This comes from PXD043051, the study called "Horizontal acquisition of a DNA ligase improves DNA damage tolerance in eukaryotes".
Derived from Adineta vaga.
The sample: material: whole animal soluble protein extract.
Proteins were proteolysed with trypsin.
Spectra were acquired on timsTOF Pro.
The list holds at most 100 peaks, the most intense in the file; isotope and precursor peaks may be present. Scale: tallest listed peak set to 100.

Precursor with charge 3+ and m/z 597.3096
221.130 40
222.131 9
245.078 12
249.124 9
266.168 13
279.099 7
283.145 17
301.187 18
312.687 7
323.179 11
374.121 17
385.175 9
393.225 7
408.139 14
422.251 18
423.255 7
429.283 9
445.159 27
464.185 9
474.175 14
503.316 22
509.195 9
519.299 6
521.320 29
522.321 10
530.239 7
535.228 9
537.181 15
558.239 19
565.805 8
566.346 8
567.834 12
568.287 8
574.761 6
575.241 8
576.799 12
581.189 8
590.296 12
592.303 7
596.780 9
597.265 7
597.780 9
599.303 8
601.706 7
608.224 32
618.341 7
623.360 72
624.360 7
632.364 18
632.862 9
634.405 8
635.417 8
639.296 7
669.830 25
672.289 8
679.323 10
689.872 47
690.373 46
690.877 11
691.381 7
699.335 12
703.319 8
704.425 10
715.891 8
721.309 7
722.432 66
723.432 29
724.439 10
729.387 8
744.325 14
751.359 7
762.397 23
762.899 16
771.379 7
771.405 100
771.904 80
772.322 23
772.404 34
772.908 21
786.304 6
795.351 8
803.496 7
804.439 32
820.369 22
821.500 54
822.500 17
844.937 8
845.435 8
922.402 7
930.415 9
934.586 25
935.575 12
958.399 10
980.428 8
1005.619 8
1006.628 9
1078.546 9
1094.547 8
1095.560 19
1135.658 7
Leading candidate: TFYDEEALVVGHKPGK, near certain
Error: +1.3 ppm
Matched intensity: 59%
Backbone bonds with an ion: 13 of 15
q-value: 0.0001
Marked peaks: a(2) 221.130 | a(2) iso1 222.131 | b(2) 249.124 | y(3) 301.187 | int DEE 374.121 | int VVGH 393.225 | int YDE 408.139 | int VGHK 422.251 | int VGHK iso1 423.255 | y(4) 429.283 | int DEEA 445.159 | y(10) 2+ 503.316 | int YDEE 537.181 | y(5) 566.346 | y(11) 2+ 567.834 | y(6) 623.360 | y(6) iso1 624.360 | y(12) 2+ 632.364 | y(12) 2+ iso1 632.862 | y(13) 2+ 689.872 | y(13) 2+ iso1 690.373 | y(13) 2+ iso2 690.877 | y(13) 2+ iso3 691.381 | y(7) 722.432 | y(7) iso1 723.432 | y(7) iso2 724.439 | y(14)-H2O 2+ 762.397 | y(14)-H2O 2+ iso1 762.899 | y(14) 2+ 771.405 | y(14) 2+ iso1 771.904 | y(14) 2+ iso2 772.404 | y(14) 2+ iso3 772.908 | y(8) 821.500 | y(8) iso1 822.500 | y(15) 2+ 844.937 | y(15) 2+ iso1 845.435 | y(9) 934.586 | y(10) 1005.619 | y(10) iso1 1006.628